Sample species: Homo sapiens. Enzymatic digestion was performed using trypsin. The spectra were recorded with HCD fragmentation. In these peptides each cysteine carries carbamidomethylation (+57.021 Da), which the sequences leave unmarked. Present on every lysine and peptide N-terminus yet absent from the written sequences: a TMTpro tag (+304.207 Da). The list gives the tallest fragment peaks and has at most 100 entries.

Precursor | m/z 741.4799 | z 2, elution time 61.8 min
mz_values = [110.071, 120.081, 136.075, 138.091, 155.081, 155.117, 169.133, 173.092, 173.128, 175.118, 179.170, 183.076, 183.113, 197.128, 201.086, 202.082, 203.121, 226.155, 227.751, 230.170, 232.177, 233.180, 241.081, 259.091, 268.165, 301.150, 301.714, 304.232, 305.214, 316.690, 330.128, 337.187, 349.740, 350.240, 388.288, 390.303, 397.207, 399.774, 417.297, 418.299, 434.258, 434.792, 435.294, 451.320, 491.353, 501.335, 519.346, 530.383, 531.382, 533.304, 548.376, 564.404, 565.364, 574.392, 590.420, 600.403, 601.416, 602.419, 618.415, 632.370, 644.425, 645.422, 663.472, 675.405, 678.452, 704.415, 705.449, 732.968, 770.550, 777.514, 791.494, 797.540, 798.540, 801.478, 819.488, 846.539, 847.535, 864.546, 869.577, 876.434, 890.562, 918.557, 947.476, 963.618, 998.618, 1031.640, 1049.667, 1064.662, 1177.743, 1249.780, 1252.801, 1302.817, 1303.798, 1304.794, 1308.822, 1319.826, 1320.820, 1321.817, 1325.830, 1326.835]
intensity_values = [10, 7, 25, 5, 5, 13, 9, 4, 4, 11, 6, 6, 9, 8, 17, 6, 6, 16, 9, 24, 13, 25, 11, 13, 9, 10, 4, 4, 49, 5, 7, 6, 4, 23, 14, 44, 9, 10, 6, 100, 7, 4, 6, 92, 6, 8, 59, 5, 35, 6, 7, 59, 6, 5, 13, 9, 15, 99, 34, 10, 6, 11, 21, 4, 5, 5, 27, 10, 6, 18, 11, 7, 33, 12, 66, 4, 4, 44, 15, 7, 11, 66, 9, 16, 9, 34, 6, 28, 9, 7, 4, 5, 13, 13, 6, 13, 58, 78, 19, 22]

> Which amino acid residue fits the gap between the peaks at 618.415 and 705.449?
The spacing of 87.034 matches serine (S), whose residue mass is 87.032.

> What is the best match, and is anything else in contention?
LTVSNVLK
Estimated confidence: secure, 99%
Other contenders: nothing close

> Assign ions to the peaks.
internal SN (202.082) | internal VSN (301.150) | tag ion (305.214) | a1 (390.303) | b1 (418.299) | y1 (451.320) | a2 (491.353) | b2-18 (501.335) | b2 (519.346) | y2 (564.404) | a3 (590.420) | b3-18 (600.403) | b3 (618.415) | y3 (663.472) | b4 (705.449) | p-17^2 (732.968) | y4 (777.514) | a5 (791.494) | b5-18 (801.478) | b5 (819.488) | y5-18 (846.539) | y5 (864.546) | a6 (890.562) | b6 (918.557) | y6 (963.618) | b7 (1031.640) | y7 (1064.662)

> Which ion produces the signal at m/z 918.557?
That's b6 at m/z 918.557, in other words the first 6 residues (LTVSNV), charge 1+.

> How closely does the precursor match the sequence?
m/z (calc) = 741.4810; error = -1.5 ppm.

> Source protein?
Transferrin receptor protein 1 (TFRC, P02786), residues 375 to 382.

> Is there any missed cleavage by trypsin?
Zero missed sites.